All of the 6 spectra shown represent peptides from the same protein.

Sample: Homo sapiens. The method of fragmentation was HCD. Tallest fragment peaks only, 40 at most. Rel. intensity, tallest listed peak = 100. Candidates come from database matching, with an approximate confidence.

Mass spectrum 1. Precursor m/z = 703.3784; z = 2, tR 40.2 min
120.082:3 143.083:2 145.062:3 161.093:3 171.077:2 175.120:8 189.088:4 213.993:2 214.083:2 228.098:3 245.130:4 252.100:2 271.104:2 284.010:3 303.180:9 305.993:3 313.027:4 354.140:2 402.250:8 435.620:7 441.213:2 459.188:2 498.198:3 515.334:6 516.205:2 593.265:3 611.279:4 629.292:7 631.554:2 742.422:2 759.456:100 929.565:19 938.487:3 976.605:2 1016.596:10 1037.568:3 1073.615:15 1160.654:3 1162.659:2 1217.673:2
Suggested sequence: TSGSGSGLPFLVQR (firm)
Marked peaks:
120.082 3 F immonium
143.083 2 ?
145.062 3 internal-SG
161.093 3 a2
171.077 2 b2-H2O
175.120 8 y1
189.088 4 b2
213.993 2 ?
214.083 2 ?
228.098 3 b3-H2O
245.130 4 internal-PF
252.100 2 ?
271.104 2 ?
284.010 3 ?
303.180 9 y2
305.993 3 ?
313.027 4 ?
354.140 2 ?
402.250 8 y3
435.620 7 ?
441.213 2 ?
459.188 2 b6-H2O
498.198 3 ?
515.334 6 y4
516.205 2 b7-H2O
593.265 3 ?
611.279 4 ?
629.292 7 b8-H2O
631.554 2 ?
742.422 2 ?
759.456 100 y6
929.565 19 y8
938.487 3 ?
976.605 2 ?
1016.596 10 y9
1037.568 3 ?
1073.615 15 y10
1160.654 3 y11
1162.659 2 ?
1217.673 2 y12

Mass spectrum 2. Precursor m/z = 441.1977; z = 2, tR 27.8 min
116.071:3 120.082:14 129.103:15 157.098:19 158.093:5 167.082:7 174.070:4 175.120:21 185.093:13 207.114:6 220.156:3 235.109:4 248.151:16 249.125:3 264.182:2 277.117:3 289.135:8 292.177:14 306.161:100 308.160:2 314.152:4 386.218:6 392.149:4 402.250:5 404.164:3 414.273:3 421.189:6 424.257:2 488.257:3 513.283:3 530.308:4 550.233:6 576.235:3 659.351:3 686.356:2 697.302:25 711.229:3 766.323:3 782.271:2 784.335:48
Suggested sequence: PSFEDMR (firm)
Marked peaks:
116.071 3 ?
120.082 14 F immonium
129.103 15 ?
157.098 19 a2
158.093 5 y1-NH3
167.082 7 b2-H2O
174.070 4 ?
175.120 21 y1
185.093 13 b2
207.114 6 internal-SF-CO
220.156 3 ?
235.109 4 internal-SF
248.151 16 ?
249.125 3 ?
264.182 2 ?
277.117 3 ?
289.135 8 y2-NH3
292.177 14 ?
306.161 100 y2
308.160 2 ?
314.152 4 b3-H2O
386.218 6 ?
392.149 4 internal-FED
402.250 5 ?
404.164 3 y3-NH3
414.273 3 ?
421.189 6 y3
424.257 2 ?
488.257 3 ?
513.283 3 ?
530.308 4 ?
550.233 6 y4
576.235 3 b5
659.351 3 ?
686.356 2 ?
697.302 25 y5
711.229 3 ?
766.323 3 y6-H2O
782.271 2 ?
784.335 48 y6

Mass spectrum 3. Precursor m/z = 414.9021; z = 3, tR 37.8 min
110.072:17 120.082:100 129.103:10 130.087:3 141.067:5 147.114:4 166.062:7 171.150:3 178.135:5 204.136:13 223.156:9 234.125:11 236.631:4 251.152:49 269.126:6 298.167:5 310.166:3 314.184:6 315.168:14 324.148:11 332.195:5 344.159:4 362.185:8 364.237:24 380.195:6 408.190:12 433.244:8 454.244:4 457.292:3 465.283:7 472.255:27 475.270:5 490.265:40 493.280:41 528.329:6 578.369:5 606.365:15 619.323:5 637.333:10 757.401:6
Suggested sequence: LHIEIFGTQGK (firm)
Marked peaks:
110.072 17 H immonium
120.082 100 F immonium
129.103 10 y1-H2O
130.087 3 y1-NH3
141.067 5 ?
147.114 4 y1
166.062 7 ?
171.150 3 ?
178.135 5 ?
204.136 13 y2
223.156 9 a2
234.125 11 ?
236.631 4 y5-H2O²⁺
251.152 49 b2
269.126 6 ?
298.167 5 ?
310.166 3 y6-H2O²⁺
314.184 6 y3-H2O
315.168 14 y3-NH3
324.148 11 ?
332.195 5 y3
344.159 4 internal-GTQG
362.185 8 internal-HIE-H2O
364.237 24 b3
380.195 6 internal-HIE
408.190 12 ?
433.244 8 y4
454.244 4 ?
457.292 3 ?
465.283 7 a4
472.255 27 y5-H2O
475.270 5 b4-H2O
490.265 40 y5
493.280 41 b4
528.329 6 ?
578.369 5 a5
606.365 15 b5
619.323 5 y6-H2O
637.333 10 y6
757.401 6 ?

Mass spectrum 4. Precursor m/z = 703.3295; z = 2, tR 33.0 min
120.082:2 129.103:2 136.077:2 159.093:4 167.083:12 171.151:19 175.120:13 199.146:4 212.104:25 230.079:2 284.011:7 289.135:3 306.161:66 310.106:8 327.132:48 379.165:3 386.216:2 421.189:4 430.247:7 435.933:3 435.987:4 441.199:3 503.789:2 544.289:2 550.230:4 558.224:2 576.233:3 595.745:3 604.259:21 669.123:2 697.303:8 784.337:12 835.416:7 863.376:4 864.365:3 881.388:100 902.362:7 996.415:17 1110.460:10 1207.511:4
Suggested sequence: VVPNDPSFEDMR (firm)
Marked peaks:
120.082 2 F immonium
129.103 2 ?
136.077 2 ?
159.093 4 ?
167.083 12 ?
171.151 19 a2
175.120 13 y1
199.146 4 b2
212.104 25 internal-PN
230.079 2 internal-ND
284.011 7 ?
289.135 3 y2-NH3
306.161 66 y2
310.106 8 ?
327.132 48 internal-PND
379.165 3 ?
386.216 2 ?
421.189 4 y3
430.247 7 ?
435.933 3 ?
435.987 4 ?
441.199 3 y7²⁺
503.789 2 ?
544.289 2 ?
550.230 4 y4
558.224 2 ?
576.233 3 internal-PSFED
595.745 3 y10-NH3²⁺
604.259 21 y10²⁺
669.123 2 ?
697.303 8 y5
784.337 12 y6
835.416 7 ?
863.376 4 y7-H2O
864.365 3 y7-NH3
881.388 100 y7
902.362 7 ?
996.415 17 y8
1110.460 10 y9
1207.511 4 y10

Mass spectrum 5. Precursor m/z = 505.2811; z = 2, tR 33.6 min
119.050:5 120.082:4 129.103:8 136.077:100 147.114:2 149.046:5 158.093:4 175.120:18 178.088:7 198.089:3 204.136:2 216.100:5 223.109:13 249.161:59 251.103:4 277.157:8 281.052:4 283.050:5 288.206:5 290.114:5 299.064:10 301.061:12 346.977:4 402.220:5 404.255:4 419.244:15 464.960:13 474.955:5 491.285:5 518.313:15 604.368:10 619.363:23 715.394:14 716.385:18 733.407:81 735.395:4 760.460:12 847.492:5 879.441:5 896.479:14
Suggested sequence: LYNTVMLR (firm)
Marked peaks:
119.050 5 ?
120.082 4 ?
129.103 8 ?
136.077 100 Y immonium
147.114 2 ?
149.046 5 ?
158.093 4 y1-NH3
175.120 18 y1
178.088 7 ?
198.089 3 internal-NT-H2O
204.136 2 ?
216.100 5 internal-NT
223.109 13 ?
249.161 59 a2
251.103 4 ?
277.157 8 b2
281.052 4 ?
283.050 5 ?
288.206 5 y2
290.114 5 ?
299.064 10 ?
301.061 12 ?
346.977 4 ?
402.220 5 y3-NH3
404.255 4 ?
419.244 15 y3
464.960 13 ?
474.955 5 ?
491.285 5 ?
518.313 15 y4
604.368 10 ?
619.363 23 y5
715.394 14 y6-H2O
716.385 18 y6-NH3
733.407 81 y6
735.395 4 ?
760.460 12 ?
847.492 5 ?
879.441 5 y7-NH3
896.479 14 y7

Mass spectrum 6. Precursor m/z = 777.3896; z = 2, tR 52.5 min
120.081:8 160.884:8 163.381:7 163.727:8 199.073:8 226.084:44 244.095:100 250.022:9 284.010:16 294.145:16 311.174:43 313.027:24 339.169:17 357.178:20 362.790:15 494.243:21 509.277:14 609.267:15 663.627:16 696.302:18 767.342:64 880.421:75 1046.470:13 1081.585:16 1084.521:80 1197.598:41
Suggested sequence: ENILGFIASDMTSR (firm)
Marked peaks:
120.081 8 F immonium
160.884 8 ?
163.381 7 ?
163.727 8 ?
199.073 8 ?
226.084 44 b2-H2O
244.095 100 b2
250.022 9 ?
284.010 16 ?
294.145 16 ?
311.174 43 ?
313.027 24 ?
339.169 17 b3-H2O
357.178 20 b3
362.790 15 ?
494.243 21 y4
509.277 14 b5-H2O
609.267 15 y5
663.627 16 ?
696.302 18 y6
767.342 64 y7
880.421 75 y8
1046.470 13 ?
1081.585 16 ?
1084.521 80 y10
1197.598 41 y11

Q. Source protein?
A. Activin receptor type-1 (ACVR1, Q04771).

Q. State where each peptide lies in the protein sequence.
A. TSGSGSGLPFLVQR (189-202), LYNTVMLR (251-258), ENILGFIASDMTSR (260-273), LHIEIFGTQGK (319-329), VVPNDPSFEDMR (434-445), PSFEDMR (439-445).

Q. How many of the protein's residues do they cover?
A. They cover 59 of 509 residues (12%).